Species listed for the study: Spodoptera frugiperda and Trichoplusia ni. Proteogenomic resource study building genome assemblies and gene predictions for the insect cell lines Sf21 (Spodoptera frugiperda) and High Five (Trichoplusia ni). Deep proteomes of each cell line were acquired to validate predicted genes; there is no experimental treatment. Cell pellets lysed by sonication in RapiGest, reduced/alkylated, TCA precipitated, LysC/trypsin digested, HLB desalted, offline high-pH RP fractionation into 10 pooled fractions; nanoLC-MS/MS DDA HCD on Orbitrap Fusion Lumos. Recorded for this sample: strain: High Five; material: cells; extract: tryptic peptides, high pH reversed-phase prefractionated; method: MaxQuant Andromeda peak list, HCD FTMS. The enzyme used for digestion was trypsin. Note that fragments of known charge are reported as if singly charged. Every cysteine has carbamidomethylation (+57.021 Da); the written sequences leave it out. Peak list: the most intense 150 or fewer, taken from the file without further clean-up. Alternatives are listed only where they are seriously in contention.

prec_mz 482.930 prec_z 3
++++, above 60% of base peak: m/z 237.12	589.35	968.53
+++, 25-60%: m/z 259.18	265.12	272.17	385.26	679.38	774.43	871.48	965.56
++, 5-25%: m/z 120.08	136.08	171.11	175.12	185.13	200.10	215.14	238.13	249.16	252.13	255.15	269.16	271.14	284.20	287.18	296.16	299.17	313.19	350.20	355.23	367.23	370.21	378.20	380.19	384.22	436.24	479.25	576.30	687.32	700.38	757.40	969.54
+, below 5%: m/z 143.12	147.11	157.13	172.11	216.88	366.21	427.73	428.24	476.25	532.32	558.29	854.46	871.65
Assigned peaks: 120.08 -> imm(F), 136.08 -> imm(Y), 175.12 -> y1, 215.14 -> internal-IT, 237.12 -> a2, 238.13 -> a2 iso1, 252.13 -> internal-PPG, 255.15 -> y2-NH3, 265.12 -> b2, 272.17 -> y2, 296.16 -> internal-TPP, 378.20 -> b3, 380.19 -> internal-PPGQ, 385.26 -> y3, 427.73 -> y8-NH3(2+), 436.24 -> y8(2+), 476.25 -> y9-NH3(2+), 479.25 -> b4, 532.32 -> y4, 558.29 -> b5-H2O, 576.30 -> b5, 589.35 -> y5, 700.38 -> y6-NH3, 757.40 -> y7-NH3, 774.43 -> y7, 854.46 -> y8-NH3, 871.48 -> y8, 968.53 -> y9, 969.54 -> y9 iso1
Assignment: TYITPPGQGFLPR - very strong, 99%
Formula: C68H103N17O18; Theoretical neutral mass: 1445.7667 Da; Source protein: N(6)-L-threonylcarbamoyladenine synthase (LOC113497712, A0A7E5VXZ1); Protein's organism: Trichoplusia ni; Measured neutral mass: 1445.768 Da; Order not fixed by the main ion series: T1-Y2, G7-Q8